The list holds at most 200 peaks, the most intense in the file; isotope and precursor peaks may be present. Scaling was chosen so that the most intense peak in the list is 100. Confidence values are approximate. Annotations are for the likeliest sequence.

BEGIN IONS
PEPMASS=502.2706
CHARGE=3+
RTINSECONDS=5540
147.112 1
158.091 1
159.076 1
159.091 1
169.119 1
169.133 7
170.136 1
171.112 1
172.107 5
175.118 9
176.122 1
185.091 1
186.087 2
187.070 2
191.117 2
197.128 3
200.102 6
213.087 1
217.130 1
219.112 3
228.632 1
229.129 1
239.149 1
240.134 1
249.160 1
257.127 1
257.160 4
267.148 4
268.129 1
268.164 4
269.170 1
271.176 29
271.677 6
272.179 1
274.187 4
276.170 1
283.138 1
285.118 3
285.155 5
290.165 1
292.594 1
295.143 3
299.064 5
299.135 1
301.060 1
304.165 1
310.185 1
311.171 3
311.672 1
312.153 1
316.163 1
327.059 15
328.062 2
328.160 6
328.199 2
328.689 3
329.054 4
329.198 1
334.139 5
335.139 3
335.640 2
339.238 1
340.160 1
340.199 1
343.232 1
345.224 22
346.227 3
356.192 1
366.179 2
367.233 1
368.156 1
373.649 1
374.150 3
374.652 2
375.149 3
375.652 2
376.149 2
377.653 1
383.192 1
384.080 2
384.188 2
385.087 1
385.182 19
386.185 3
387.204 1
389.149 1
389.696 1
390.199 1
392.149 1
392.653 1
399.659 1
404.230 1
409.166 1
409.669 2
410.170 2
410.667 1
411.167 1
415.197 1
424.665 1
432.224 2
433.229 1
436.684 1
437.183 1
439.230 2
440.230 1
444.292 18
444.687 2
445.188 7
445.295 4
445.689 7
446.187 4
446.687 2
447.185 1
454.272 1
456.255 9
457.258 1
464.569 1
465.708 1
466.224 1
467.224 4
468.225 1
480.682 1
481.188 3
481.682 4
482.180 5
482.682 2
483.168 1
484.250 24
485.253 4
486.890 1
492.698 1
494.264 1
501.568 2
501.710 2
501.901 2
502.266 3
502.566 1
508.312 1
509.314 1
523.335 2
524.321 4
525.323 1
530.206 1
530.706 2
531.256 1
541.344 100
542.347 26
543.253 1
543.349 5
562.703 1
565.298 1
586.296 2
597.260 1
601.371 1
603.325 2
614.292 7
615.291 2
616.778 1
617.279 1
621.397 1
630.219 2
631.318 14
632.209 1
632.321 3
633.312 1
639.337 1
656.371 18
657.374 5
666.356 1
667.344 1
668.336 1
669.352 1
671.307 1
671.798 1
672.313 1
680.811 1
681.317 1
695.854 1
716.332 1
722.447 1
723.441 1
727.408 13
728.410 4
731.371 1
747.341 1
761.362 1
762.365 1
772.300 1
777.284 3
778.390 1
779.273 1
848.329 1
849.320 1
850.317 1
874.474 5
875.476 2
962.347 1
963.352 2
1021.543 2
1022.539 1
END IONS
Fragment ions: y1 +R at 175.118 | y2 +V at 274.187 | y3 +A at 345.224 | y4 +V at 444.292 | y5 +P at 541.344 | y5^2 at 271.176 | y6 +D at 656.371 | y6^2 at 328.689 | y7 +A at 727.408 | y8 +F at 874.474 | y9 +F at 1021.543 | b2 +(cam)-AA at 200.102 | b3 +Q at 328.160 | b4 +G at 385.182 | b5 +V at 484.250 | b6 +F at 631.318 | b7 +F at 778.390 | y1-17 at 158.091 | y2-17 at 257.160 | y3-17 at 328.199 | y5-17 at 524.321 | b4-17 at 368.156 | b5-17 at 467.224 | b6-17 at 614.292 | b7-17 at 761.362 | a2 at 172.107 | a5 at 456.255 | a6 at 603.325 | parent^3 at 502.266 | int AD-28 at 159.076 | int PV-28 at 169.133 | int VA at 171.112 | int DP-28 at 185.091 | int QG at 186.087 | int AD at 187.070 | int FA-28 at 191.117 | int PV at 197.128 | int DP at 213.087 | int FA at 219.112 | int FF-28 at 267.148 | int PVA at 268.164 | int QGV at 285.155 | int FF at 295.143 | int GVF at 304.165 | int DPV at 312.153 | int FAD at 334.139 | int AQGV at 356.192 | int FFA at 366.179 | int PVAV at 367.233 | int ADPV at 383.192 | int QGVF at 432.224 | int PV-28+i at 170.136 | y1+i at 176.122 | int PVA+i at 269.170 | y5^2+i at 271.677 | y5^2+2i at 272.179 | y3+i at 346.227 | b4+i at 386.185 | int QGVF+i at 433.229 | y4+i at 445.295 | a5+i at 457.258 | b5-17+i at 468.225 | b5+i at 485.253 | y5-17+i at 525.323 | y5+i at 542.347 | y5+2i at 543.349 | b6-17+i at 615.291 | b6+i at 632.321 | y6+i at 657.374 | y7+i at 728.410 | b7-17+i at 762.365 | y8+i at 875.476 | y9+i at 1022.539
Top candidate: (cam)-AAQGVFFADPVAVR
Confidence in the match: 70%
Measured neutral mass: 1503.790 Da

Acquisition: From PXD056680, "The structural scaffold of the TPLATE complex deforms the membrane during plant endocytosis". Species: Arabidopsis thaliana. The protease here was trypsin.